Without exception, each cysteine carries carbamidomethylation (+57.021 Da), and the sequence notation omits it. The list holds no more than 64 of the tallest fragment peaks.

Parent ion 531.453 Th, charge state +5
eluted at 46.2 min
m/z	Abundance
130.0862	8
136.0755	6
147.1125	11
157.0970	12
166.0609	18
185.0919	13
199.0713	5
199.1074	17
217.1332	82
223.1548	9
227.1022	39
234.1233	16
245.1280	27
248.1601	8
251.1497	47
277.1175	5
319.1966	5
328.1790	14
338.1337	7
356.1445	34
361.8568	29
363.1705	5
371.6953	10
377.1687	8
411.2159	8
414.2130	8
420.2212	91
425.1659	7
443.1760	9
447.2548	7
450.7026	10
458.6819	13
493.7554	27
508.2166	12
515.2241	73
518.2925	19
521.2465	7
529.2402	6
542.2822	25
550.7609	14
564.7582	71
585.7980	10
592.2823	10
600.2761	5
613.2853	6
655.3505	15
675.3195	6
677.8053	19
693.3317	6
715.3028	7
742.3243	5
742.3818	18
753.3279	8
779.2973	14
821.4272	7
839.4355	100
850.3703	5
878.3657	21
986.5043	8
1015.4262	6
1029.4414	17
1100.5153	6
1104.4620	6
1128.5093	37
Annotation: y1 (147.1125) | y2 (248.1601) | y3 (319.1966) | y4 (447.2548) | y5 (518.2925) | y6 (655.3505) | y6(2+) (328.1790) | y7 (742.3818) | y7(2+) (371.6953) | y8 (839.4355) | y8(2+) (420.2212) | y9 (986.5043) | y9(2+) (493.7554) | y10(2+) (542.2822) | y10(3+) (361.8568) | y11(2+) (585.7980) | b2 (251.1497) | b3 (414.2130) | b4 (529.2402) | b6 (753.3279) | b6(2+) (377.1687) | b7(2+) (450.7026) | b8 (1029.4414) | b8(2+) (515.2241) | b9 (1128.5093) | b9(2+) (564.7582) | b10(2+) (613.2853) | b11(2+) (677.8053) | b12(2+) (742.3243) | y1-NH3 (130.0862) | y8-H2O (821.4272) | y8-H2O(2+) (411.2159) | a2 (223.1548) | a9 (1100.5153) | internal-SP-CO (157.0970) | internal-SP (185.0919) | internal-PE-CO (199.1074) | internal-PF-CO (217.1332) | internal-PE (227.1022) | internal-PF (245.1280) | internal-FE (277.1175) | internal-PEE-H2O (338.1337) | internal-PEE (356.1445) | internal-PEES (443.1760) | internal-PSHAQ (521.2465) | internal-PSHAQA (592.2823) | immonium Y (136.0755)
Ranking: {"IHYN(+0.98)SHFEVPEESPFPSHAQATK": "98%"}
Mods: deamidation on N4
Chemical formula: C120H169N31O38
Theoretical neutral mass: 2652.2245 Da
Share of listed intensity explained: 86%
Protein: Disks large-associated protein 4 (Dlgap4, B1AZP2)
Species: Mus musculus
Neutral mass: 2652.229 Da

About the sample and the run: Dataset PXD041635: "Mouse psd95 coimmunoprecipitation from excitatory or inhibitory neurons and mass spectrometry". Biological source: Mus musculus. GFP nanobody immunoisolation; DTT reduction, IAA alkylation, TCA/acetone precipitation, trypsin/LysC digestion, HLB desalting; 20% of peptides analysed by nano-LC-MS/MS on a Q Exactive Plus with an 85 min gradient. Conditions of this sample: genotype: PSD95-GFP knock-in, Cre in CaMKII excitatory neurons; neuron type: excitatory; extract: GFP nanobody pull-down of PSD95 complexes. Protease for the digest: trypsin. MS/MS fragmentation: HCD.